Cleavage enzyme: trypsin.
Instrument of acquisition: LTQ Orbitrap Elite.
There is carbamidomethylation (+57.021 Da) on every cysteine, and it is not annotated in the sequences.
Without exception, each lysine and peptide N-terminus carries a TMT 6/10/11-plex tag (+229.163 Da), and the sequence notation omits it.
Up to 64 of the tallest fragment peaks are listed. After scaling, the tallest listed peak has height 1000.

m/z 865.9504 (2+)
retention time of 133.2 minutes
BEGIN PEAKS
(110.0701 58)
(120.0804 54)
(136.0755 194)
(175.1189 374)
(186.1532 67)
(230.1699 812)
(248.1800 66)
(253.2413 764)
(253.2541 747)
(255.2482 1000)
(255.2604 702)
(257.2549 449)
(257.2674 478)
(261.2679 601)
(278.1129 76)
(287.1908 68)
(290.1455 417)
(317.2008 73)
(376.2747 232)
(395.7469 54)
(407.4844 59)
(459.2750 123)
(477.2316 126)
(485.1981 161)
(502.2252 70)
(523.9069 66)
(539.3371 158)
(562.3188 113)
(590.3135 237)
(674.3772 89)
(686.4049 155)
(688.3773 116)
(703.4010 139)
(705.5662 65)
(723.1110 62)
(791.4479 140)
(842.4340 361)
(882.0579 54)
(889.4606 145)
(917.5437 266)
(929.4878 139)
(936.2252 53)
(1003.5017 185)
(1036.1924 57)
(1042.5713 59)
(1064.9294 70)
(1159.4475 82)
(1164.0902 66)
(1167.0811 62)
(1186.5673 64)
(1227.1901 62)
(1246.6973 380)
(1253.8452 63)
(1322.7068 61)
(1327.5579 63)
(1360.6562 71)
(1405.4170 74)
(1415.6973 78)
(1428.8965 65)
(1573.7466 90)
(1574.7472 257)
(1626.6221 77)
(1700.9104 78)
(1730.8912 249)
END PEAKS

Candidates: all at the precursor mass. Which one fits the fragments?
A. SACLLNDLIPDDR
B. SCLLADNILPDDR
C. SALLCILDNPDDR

B
Matched b and y ions by option: 5 for A, 10 for B and 4 for C.

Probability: 0.99
Fragment annotation:
175.1189	y1
230.1699	tag ion
290.1455	y2
317.2008	b1
477.2316	b2
485.1981	y4-NH3
502.2252	y4
562.3188	a3
590.3135	b3
703.4010	b4
842.4340	y7
889.4606	b6
1003.5017	b7
1730.8912	prec